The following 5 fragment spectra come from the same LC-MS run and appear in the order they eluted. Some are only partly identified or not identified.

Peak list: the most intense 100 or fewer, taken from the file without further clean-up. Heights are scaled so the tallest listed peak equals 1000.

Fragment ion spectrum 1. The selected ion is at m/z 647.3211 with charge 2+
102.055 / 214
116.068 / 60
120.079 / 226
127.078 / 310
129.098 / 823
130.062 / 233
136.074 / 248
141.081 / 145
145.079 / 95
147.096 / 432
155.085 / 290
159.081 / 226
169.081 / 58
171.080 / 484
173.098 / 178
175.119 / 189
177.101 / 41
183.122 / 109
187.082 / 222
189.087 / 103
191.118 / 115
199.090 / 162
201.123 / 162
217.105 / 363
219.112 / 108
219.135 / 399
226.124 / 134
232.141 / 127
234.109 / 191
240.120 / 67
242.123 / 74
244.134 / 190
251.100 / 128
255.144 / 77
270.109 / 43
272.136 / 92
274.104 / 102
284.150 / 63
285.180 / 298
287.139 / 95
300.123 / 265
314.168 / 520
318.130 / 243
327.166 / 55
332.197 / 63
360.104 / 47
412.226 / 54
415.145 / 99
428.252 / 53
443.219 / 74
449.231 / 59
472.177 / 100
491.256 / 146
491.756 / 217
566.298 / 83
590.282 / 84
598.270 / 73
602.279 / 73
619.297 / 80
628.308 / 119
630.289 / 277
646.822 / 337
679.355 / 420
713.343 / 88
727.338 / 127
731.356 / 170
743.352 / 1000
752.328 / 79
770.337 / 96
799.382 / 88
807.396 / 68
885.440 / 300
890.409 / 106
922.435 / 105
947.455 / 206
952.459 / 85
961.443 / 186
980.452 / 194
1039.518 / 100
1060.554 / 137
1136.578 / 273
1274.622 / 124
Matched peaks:
- y5, 590.282
- y6 +H, 727.338
- y7 +Y, 890.409
- y8 +A, 961.443
- b2 +AF, 219.112
- b3 +I, 332.197
- b5 +AY, 566.298
- a2, 191.118
- precursor^2, 646.822
- immonium E, 102.055
- immonium F, 120.079
- immonium Y, 136.074
Proposed peptide: AFIAYHDEAQK via the M+1 peak
Estimated confidence: outside chance, 35%
Competing matches: none of these - favoured, 65%
Measured neutral mass: 1292.628 Da (M+1 peak)

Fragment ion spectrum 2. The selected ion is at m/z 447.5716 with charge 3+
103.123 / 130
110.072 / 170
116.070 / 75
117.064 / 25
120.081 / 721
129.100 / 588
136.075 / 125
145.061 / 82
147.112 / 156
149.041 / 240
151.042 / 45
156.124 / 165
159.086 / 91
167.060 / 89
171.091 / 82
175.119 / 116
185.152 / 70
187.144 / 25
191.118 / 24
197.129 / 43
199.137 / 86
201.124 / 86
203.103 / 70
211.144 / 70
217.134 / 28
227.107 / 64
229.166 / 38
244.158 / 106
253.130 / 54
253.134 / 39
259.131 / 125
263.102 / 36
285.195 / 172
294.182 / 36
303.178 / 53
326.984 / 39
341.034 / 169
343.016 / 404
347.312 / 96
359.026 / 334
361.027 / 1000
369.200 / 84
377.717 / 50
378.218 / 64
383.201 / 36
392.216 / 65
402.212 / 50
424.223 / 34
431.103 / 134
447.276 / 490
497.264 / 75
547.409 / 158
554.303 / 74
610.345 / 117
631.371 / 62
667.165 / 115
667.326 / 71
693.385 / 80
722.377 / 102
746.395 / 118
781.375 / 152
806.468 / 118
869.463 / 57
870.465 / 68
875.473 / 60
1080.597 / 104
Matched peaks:
- y1 +R, 175.119
- y3 +GH, 369.200
- y4 +Q, 497.264
- y5 +L, 610.345
- y7 +LM(ox), 870.465
- y9 +PL, 1080.597
- b2 +SG, 145.061
- y6-CH4SO, 693.385
- y7-CH4SO, 806.468
- a2, 117.064
- immonium H, 110.072
Proposed peptide: SGNPLLM(ox)LQGHR via the M+2 peak
Estimated confidence: favoured, 80%
Competing matches: none of these - outside chance, 20%
Measured neutral mass: 1339.693 Da (M+2 peak)

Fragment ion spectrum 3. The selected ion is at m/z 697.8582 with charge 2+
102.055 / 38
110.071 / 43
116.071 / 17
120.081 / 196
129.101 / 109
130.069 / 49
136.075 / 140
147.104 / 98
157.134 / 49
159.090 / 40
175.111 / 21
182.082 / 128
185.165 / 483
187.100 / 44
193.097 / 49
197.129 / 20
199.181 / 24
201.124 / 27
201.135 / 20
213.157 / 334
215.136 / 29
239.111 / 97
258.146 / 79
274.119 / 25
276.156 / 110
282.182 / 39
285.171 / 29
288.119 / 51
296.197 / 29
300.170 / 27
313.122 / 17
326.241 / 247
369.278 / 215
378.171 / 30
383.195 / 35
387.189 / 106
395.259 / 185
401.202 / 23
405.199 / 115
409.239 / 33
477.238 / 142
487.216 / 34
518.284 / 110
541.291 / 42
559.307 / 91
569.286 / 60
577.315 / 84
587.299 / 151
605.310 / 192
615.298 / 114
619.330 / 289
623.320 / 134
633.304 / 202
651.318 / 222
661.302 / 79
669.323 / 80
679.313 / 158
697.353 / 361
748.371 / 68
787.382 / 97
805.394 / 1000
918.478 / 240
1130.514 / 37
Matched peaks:
- y2 +EK, 276.156
- y3 +E, 405.199
- y4 +L, 518.284
- y5 +S, 605.310
- y8 +AEI, 918.478
- y1-H2O, 129.101
- y2-H2O, 258.146
- y3-H2O, 387.189
- y5-H2O, 587.299
- immonium E, 102.055
Proposed peptide: KM(ox)QAAEISLEEK via the M+2 peak
Estimated confidence: probable, 85%
Competing matches: none of these - outside chance, 15%
PTMs: oxidation on M2; Calculated monoisotopic mass: 1391.6966 Da; Measured neutral mass: 1393.702 Da (M+2 peak); Residues whose order the peaks leave open: K1-A4, A5-I7, E11-K12

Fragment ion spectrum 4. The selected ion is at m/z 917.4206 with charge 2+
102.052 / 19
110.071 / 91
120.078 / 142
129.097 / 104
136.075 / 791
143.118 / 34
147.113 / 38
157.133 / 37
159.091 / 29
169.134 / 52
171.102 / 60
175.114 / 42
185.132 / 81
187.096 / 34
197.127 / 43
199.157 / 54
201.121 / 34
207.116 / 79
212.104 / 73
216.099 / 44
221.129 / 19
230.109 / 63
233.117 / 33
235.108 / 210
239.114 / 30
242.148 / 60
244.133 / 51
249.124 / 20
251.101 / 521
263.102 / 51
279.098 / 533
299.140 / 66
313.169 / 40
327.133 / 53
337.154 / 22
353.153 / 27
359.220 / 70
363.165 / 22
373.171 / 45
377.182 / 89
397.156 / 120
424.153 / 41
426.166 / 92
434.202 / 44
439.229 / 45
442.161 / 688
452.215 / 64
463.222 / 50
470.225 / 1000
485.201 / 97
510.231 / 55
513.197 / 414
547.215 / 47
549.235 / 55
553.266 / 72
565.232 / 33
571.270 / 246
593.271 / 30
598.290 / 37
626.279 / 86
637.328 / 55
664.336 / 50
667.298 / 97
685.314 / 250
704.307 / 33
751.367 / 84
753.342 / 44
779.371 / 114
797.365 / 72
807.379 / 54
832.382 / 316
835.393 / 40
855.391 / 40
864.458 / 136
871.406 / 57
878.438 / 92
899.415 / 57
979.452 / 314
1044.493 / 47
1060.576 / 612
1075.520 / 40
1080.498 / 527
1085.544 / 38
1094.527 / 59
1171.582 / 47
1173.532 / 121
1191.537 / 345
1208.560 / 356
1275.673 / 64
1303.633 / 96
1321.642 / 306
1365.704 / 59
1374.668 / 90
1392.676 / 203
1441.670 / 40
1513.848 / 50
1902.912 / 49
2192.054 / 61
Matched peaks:
- y1 +K, 147.113
- y3 +N(-nh3)E, 373.171
- y4 +P, 470.225
- y5 +T, 571.270
- y6 +N, 685.314
- y7 +F, 832.382
- y8 +F, 979.452
- y9 +T, 1080.498
- y10 +Q, 1208.560
- y11 +L, 1321.642
- y12 +A, 1392.676
- b2 +DY, 279.098
- b3 +Y, 442.161
- b4 +A, 513.197
- b5 +L, 626.279
- b7 +QT, 855.391
- y4-H2O, 452.215
- y5-H2O, 553.266
- y6-H2O, 667.298
- y10-NH3, 1191.537
- y11-H2O, 1303.633
- y12-H2O, 1374.668
- b3-H2O, 424.153
- a2, 251.101
- a4, 485.201
- a5, 598.290
- internal-NT, 216.099
- internal-TF-CO, 221.129
- internal-YA, 235.108
- internal-LQ, 242.148
- internal-TF, 249.124
- internal-YY-CO, 299.140
- internal-YY, 327.133
- internal-FNT, 363.165
- internal-QTF, 377.182
- internal-TFFN, 510.231
- immonium Y, 136.075
Proposed peptide: DYYALQTFFNTPN(-nh3)EK
Estimated confidence: favoured, 70%
Competing matches: none of these - outside chance, 30%
Measured neutral mass: 1832.827 Da

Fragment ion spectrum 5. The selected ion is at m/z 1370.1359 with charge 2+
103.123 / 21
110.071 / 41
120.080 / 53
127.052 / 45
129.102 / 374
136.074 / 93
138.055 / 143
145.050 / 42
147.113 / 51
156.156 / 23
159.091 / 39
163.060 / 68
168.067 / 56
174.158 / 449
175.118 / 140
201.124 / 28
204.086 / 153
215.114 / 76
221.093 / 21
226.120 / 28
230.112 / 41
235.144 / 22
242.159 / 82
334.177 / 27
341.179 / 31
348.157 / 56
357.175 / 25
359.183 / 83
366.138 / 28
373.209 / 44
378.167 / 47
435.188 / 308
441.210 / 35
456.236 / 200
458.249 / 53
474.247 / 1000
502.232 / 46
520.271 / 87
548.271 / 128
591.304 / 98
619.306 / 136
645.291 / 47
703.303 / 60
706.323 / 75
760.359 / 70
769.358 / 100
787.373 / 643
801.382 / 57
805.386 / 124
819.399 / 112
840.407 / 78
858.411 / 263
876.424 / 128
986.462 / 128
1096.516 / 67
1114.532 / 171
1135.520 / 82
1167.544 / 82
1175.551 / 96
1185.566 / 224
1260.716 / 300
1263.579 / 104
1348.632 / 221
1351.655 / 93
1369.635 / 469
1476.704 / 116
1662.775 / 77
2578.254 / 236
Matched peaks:
- y1 +R, 175.118
- y3 +P(ox)W, 474.247
- y6 +PTD, 787.373
- y7 +A, 858.411
- y8 +Q, 986.462
- y9 +Q, 1114.532
- y10 +A, 1185.566
- y11 +Y, 1348.632
- y12 +Q, 1476.704
- y13 +W, 1662.775
- y18^2, 1096.516
- b3 +DVY, 378.167
- b4 +G, 435.188
- b5 +I, 548.271
- b6 +A, 619.306
- b7 +W, 805.386
- b8 +A, 876.424
- b11 +SNW, 1263.579
- y3-H2O, 456.236
- y6-H2O, 769.358
- y7-H2O, 840.407
- y10-H2O, 1167.544
- internal-YG, 221.093
- internal-YGI, 334.177
- immonium Y, 136.074
- immonium W, 159.091
Proposed peptide: DVYGIAWASNWQYAQQAPTDP(ox)WR
Estimated confidence: uncertain, 55%
Competing matches: DVYGIAWASNWQYAQQAPTDPW(ox)R - outside chance, 20%; none of these - outside chance, 25%
These differ only in where the modification sits.
Measured neutral mass: 2738.257 Da

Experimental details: The peptides come from proteins digested with trypsin.